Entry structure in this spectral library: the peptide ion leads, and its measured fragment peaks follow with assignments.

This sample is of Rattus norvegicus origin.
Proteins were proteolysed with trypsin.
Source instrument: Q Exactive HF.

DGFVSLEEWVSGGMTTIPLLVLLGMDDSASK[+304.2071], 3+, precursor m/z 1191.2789
[120.0808:18] = imm F
[121.0285:8]
[138.0550:63]
[140.0560:4]
[158.7430:5]
[168.0654:23]
[183.1494:11] = int IP-CO
[184.0734:5]
[186.0762:34]
[197.0444:5]
[199.1805:4]
[204.0867:59]
[211.1441:31] = int IP
[227.3376:10]
[227.3466:8]
[230.1703:5]
[256.0820:4]
[271.8649:4]
[274.0922:27]
[292.1029:11]
[320.1242:14] = b3
[324.2281:24] = int IPL
[348.2567:25]
[366.1404:22]
[395.3019:7]
[412.2196:6]
[419.1913:5] = b4
[423.2959:24] = int PLLV
[440.2141:14]
[451.3193:39] = y1
[536.3809:11] = int PLLVL
[538.3524:51] = y2
[587.2830:7]
[601.2982:8] = b6-H2O
[609.3891:16] = y3
[616.2701:6]
[630.2920:8]
[649.4643:5] = int PLLVLL
[696.3746:5]
[696.4205:33] = y4
[730.3356:5] = b7-H2O
[744.3595:6]
[773.2027:5]
[773.3621:11]
[811.4484:25] = y5
[819.8040:4]
[831.3779:4]
[866.3925:4]
[876.4659:6]
[877.3930:13] = b8
[922.4438:6]
[926.4742:30] = y6
[1045.4719:7] = b9-H2O
[1057.5161:18] = y7
[1063.4734:17] = b9
[1114.5370:100] = y8
[1148.4263:6]
[1162.5403:16] = b10
[1227.6221:22] = y9
[1303.9758:5]
[1340.7065:15] = y10
[3295.5596:6]
Posterior probability: 99%

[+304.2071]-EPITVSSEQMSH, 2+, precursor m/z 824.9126
[110.0712:50] = imm H
[138.0549:4]
[156.0767:100] = y1
[217.0817:4] = int SE
[225.0982:20] = y2-H2O
[227.1026:5]
[230.1702:6]
[233.1802:5]
[243.1087:54] = y2
[258.1085:4] = int EQ
[286.1035:4]
[294.1813:4] = int PIT-H2O
[305.2144:7] = intact tag
[312.1917:5] = int PIT
[323.2249:7]
[345.1405:4] = int SEQ
[373.2241:6]
[374.1491:17] = y3
[406.2620:12] = a1
[432.1722:4] = int SSEQ
[434.2568:75] = b1
[484.1971:5] = y4-H2O
[485.1812:10] = y4-NH3
[502.2077:6] = y4
[531.3098:5] = b2
[579.8309:4]
[616.3992:8] = a3
[631.2505:4] = y5
[644.3939:38] = b3
[718.2833:7] = y6
[727.4313:25] = b4-H2O
[745.4416:41] = b4
[805.3141:19] = y7
[816.5143:5] = a5
[842.4246:7]
[844.5095:44] = b5
[904.3822:6] = y8
[913.5306:10] = b6-H2O
[931.5417:28] = b6
[982.5538:5]
[1000.5639:13] = b7-H2O
[1005.4302:10] = y9
[1018.5739:10] = b7
[1119.6245:5] = a8
[1129.6063:7] = b8-H2O
[1147.6169:27] = b8
[1164.6436:6]
[1197.5574:5] = y11-H2O
[1215.5670:27] = y11
[1245.6873:4]
[1247.6827:5] = a9
[1275.6758:30] = b9
[1406.7166:12] = b10
[1469.6616:4]
[1475.7361:5] = b11-H2O
[1487.6768:23]
[1487.8141:6]
[1491.6906:6]
[1493.7220:9]
[1494.6951:4]
[1630.8018:14]
[1648.8160:59] = precursor
[1648.9482:18]
[2043.9425:4]
Posterior probability: 99%

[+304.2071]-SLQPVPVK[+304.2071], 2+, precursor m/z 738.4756
[110.0712:5]
[120.0808:2]
[136.0756:2]
[138.0549:1]
[169.1335:3] = int PV-CO
[197.1284:2] = int PV
[230.1703:11]
[232.1769:2]
[233.1803:5]
[305.2144:10] = intact tag
[323.2250:4]
[364.2522:3] = a1
[388.2882:4]
[392.2466:21] = b1
[418.2777:1]
[433.2725:2]
[451.3200:28] = y1
[463.2836:2]
[477.3355:5] = a2
[486.3028:2]
[487.3195:2] = b2-H2O
[492.3217:3]
[505.3305:19] = b2
[522.3572:5]
[550.3887:3] = y2
[552.3680:3]
[578.3108:18]
[580.3627:1]
[595.3369:2]
[605.3945:11] = a3
[615.3790:2] = b3-H2O
[632.3876:2]
[633.3894:60] = b3
[646.4395:3]
[647.3361:2]
[647.4415:100] = y3
[669.3760:2]
[674.3907:2]
[683.4272:2]
[686.4432:2]
[688.4444:2]
[710.3469:18]
[729.4734:2] = precursor-H2O++
[729.9632:3] = precursor-NH3++
[730.4423:7] = b4
[746.5103:5] = y4
[801.5157:13] = a5
[812.4843:1] = b5-NH3
[829.5106:42] = b5
[843.5624:38] = y5
[953.6110:3]
[954.5951:6] = y6-NH3
[971.6219:2] = y6
[997.6370:2] = a7
[1025.6324:6] = b7
[1084.7078:2] = y7
[1171.7391:2]
[1243.7719:2]
[1246.7830:2]
[1297.7885:2]
[1301.8011:4]
[1314.8074:21]
[1319.8234:38]
[1475.9445:56] = precursor
Posterior probability: 99%